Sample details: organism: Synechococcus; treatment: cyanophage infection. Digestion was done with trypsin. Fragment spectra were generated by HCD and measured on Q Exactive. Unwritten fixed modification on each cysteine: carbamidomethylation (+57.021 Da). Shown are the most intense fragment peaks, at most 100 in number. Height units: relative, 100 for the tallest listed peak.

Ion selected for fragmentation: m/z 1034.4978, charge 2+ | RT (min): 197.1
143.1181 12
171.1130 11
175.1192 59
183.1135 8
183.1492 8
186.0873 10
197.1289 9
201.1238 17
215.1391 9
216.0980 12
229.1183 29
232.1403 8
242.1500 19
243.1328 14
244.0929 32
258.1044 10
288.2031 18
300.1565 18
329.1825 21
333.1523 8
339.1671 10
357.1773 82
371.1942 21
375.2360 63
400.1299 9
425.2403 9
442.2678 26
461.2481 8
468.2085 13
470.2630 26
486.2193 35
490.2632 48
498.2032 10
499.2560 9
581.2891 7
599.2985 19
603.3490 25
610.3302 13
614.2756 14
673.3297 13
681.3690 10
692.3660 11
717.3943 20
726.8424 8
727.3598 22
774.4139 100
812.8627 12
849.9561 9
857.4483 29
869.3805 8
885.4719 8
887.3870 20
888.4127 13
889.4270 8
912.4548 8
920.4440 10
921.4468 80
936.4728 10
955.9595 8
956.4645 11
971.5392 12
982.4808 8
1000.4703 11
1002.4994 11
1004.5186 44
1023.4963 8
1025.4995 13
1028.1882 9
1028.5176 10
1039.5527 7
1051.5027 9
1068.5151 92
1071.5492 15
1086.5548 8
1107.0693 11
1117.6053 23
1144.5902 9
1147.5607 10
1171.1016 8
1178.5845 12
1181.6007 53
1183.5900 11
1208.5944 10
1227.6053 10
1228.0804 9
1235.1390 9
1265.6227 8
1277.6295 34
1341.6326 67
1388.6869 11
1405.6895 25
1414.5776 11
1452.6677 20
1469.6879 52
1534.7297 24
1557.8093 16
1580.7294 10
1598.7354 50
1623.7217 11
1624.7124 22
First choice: IDAGLEQCLFM[+15.9949]GNLDSLR (0.99)
Mods: oxidation on M11
Chemical formula: C87H142N24O30S2
Observed mass: 2066.981 Da
Annotation:
mz,ion
774.4139,y7
1068.5151,y9
357.1773,b4
921.4468,y8
1341.6326,y11
375.2360,y3
175.1192,y1
1181.6007,y10
1469.6879,y12
1598.7354,y13
490.2632,y4
1004.5186,y9-CH4SO
1277.6295,y11-CH4SO
244.0929,internal DAG
857.4483,y8-CH4SO
229.1183,b2
470.2630,b5
442.2678,a5
603.3490,y5
1405.6895,y12-CH4SO
1534.7297,y13-CH4SO
1117.6053,y10-CH4SO
727.3598,b7
371.1942,internal LEQ
329.1825,a4
1452.6677,y12-NH3
717.3943,y6
887.3870,b8
599.2985,b6
242.1500,internal AGL
300.1565,b3
288.2031,y2
201.1238,a2
243.1328,internal LE
1025.4995,p-H2O²⁺
143.1181,internal GL-CO
1000.4703,b9
171.1130,internal GL
1002.4994,p-CH4SO²⁺
1580.7294,y13-H2O
920.4440,y16²⁺
1147.5607,b10
339.1671,b4-H2O
215.1391,internal LE-CO
1051.5027,y9-NH3
726.8424,y12-NH3²⁺
869.3805,b8-H2O
581.2891,b6-H2O